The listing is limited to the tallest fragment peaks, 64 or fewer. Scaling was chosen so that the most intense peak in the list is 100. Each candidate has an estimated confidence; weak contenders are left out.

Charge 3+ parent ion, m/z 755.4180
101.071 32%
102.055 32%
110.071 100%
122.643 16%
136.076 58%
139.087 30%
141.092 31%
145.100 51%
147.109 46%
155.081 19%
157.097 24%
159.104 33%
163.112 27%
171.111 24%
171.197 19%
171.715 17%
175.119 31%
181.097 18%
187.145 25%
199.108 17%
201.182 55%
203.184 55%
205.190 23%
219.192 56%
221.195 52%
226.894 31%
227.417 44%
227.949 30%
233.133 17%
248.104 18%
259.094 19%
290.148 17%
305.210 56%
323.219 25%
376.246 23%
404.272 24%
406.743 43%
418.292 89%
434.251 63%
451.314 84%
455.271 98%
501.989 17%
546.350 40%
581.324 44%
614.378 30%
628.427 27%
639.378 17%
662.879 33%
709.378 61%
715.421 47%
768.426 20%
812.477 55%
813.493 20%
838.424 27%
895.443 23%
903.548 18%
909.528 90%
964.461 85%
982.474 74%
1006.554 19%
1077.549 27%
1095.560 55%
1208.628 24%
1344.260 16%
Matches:
* (itraq8)-EFQEGSLLFPPTYK(itraq8) | 99%
Mods: an iTRAQ 8-plex tag on the N-terminus and an iTRAQ 8-plex tag on K14
Formula: C93[13C]14H162N22[15N]2O29
Theoretical neutral mass: 2263.2350 Da
Backbone bonds with an ion: 13 of 13
Annotation:
- imm Q, 101.07
- imm E, 102.06
- imm Y, 136.08
- internal PT-CO, 171.11
- internal PT-H2O, 181.10
- internal PT, 199.11
- whole tag, 305.21
- y4++, 406.74
- b1+, 434.25
- y1+, 451.31
- y5++, 455.27
- b2+, 581.32
- y2+, 614.38
- b3+, 709.38
- y3+, 715.42
- y4+, 812.48
- b4+, 838.42
- b5+, 895.44
- y5+, 909.53
- b6-H2O+, 964.46
- b6+, 982.47
- b7-H2O+, 1077.55
- b7+, 1095.56
- b8+, 1208.63

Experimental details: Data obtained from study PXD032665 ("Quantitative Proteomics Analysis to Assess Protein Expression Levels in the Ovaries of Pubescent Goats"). The biological source of the sample is Capra hircus. Sample conditions: strain: Anhui white goat; material: ovary; itraq mix: prepubertal and pubertal ovaries. Proteolysis was carried out with trypsin. Recorded on Q Exactive HF.